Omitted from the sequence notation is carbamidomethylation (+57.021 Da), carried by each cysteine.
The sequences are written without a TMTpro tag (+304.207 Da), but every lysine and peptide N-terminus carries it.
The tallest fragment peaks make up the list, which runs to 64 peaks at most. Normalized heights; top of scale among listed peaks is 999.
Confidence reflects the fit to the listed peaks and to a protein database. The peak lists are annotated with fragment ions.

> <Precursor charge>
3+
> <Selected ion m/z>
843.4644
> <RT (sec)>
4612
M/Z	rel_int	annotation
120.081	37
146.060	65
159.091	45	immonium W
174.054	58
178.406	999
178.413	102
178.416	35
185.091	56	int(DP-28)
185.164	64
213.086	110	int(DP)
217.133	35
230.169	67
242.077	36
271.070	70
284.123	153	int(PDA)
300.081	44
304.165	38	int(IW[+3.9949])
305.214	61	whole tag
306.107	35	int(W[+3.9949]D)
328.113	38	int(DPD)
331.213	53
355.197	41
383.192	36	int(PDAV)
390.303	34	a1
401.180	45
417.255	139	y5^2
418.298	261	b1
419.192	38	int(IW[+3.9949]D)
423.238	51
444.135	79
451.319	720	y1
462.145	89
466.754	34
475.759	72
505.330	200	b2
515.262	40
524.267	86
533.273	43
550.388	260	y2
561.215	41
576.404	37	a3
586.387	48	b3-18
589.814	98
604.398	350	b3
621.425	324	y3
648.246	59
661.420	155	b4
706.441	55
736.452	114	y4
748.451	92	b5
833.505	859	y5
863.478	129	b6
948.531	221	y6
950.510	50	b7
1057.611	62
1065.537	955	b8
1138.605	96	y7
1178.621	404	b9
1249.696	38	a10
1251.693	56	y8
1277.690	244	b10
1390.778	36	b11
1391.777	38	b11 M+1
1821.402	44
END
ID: ISVGSDSDLVIW[+3.9949]DPDAVK
Confidence in the match: 0.90
Chemical formula: C100[13C]14H184N22[15N]4O37; Precursor mass error: +1.9 ppm; Share of listed intensity explained: 71%; Backbone bonds with an ion: 17 of 17; From protein: Dihydropyrimidinase-related protein 3 (DPYSL3, Q14195); Residues: 401-418; Protein's organism: Homo sapiens; Residues the ladder does not order: none

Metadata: The sample was taken from Homo sapiens. The digestion used trypsin. Peptides were fragmented with HCD and the spectra were recorded on Orbitrap Fusion Lumos.